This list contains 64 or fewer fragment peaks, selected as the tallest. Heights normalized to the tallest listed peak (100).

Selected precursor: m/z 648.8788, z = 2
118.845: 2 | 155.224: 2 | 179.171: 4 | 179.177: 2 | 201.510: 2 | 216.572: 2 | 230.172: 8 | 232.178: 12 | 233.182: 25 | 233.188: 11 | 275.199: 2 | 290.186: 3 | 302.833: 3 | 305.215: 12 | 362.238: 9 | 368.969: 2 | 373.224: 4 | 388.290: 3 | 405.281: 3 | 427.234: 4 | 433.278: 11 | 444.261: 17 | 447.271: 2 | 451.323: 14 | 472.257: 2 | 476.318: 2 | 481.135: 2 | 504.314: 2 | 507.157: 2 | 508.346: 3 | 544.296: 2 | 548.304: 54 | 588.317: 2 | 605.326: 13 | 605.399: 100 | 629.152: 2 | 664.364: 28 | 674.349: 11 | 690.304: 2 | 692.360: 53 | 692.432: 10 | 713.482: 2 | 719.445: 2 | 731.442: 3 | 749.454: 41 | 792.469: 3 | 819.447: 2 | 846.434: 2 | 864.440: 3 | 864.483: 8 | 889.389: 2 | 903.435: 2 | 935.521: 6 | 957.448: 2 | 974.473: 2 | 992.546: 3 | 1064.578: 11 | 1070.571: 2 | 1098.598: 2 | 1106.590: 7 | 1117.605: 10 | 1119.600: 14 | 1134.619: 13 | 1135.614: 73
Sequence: (tmtpro)-GADGSPGK(tmtpro), probability 99%
Modified residues: a TMTpro tag on the N-terminus and a TMTpro tag on K8; Chemical formula: C43[13C]14H95N11[15N]4O18; Theoretical neutral mass: 1295.7331 Da; Error: +7.7 ppm; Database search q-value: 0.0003; From protein: Collagen alpha-1(I) chain (Col1a1, P11087); Protein positions: 741-748; Observed mass: 1295.743 Da
Peak annotations:
118.845: 2 "unknown" | 155.224: 2 "unknown" | 179.171: 4 "unknown" | 179.177: 2 "unknown" | 201.510: 2 "unknown" | 216.572: 2 "unknown" | 230.172: 8 "unknown" | 232.178: 12 "unknown" | 233.182: 25 "unknown" | 233.188: 11 "unknown" | 275.199: 2 "unknown" | 290.186: 3 "unknown" | 302.833: 3 "unknown" | 305.215: 12 "whole tag" | 362.238: 9 "b1+" | 368.969: 2 "unknown" | 373.224: 4 "unknown" | 388.290: 3 "unknown" | 405.281: 3 "a2+" | 427.234: 4 "unknown" | 433.278: 11 "b2+" | 444.261: 17 "unknown" | 447.271: 2 "unknown" | 451.323: 14 "y1+" | 472.257: 2 "unknown" | 476.318: 2 "unknown" | 481.135: 2 "unknown" | 504.314: 2 "unknown" | 507.157: 2 "unknown" | 508.346: 3 "y2+" | 544.296: 2 "unknown" | 548.304: 54 "b3+" | 588.317: 2 "unknown" | 605.326: 13 "b4+" | 605.399: 100 "y3+" | 629.152: 2 "unknown" | 664.364: 28 "a5+" | 674.349: 11 "b5-H2O+" | 690.304: 2 "unknown" | 692.360: 53 "b5+" | 692.432: 10 "y4+" | 713.482: 2 "unknown" | 719.445: 2 "unknown" | 731.442: 3 "y5-H2O+" | 749.454: 41 "y5+" | 792.469: 3 "unknown" | 819.447: 2 "unknown" | 846.434: 2 "b7+" | 864.440: 3 "unknown" | 864.483: 8 "y6+" | 889.389: 2 "unknown" | 903.435: 2 "unknown" | 935.521: 6 "y7+" | 957.448: 2 "unknown" | 974.473: 2 "unknown" | 992.546: 3 "unknown" | 1064.578: 11 "unknown" | 1070.571: 2 "unknown" | 1098.598: 2 "unknown" | 1106.590: 7 "unknown" | 1117.605: 10 "unknown" | 1119.600: 14 "unknown" | 1134.619: 13 "unknown" | 1135.614: 73 "unknown"

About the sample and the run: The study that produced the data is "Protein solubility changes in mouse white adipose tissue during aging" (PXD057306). Origin (species): Mus musculus. Sample conditions: run type: fraction series; material: white adipose tissue; fraction: basic pH reverse phase fraction 19. The digest was prepared with trypsin. Precursors were fragmented using HCD; instrument: Q Exactive HF.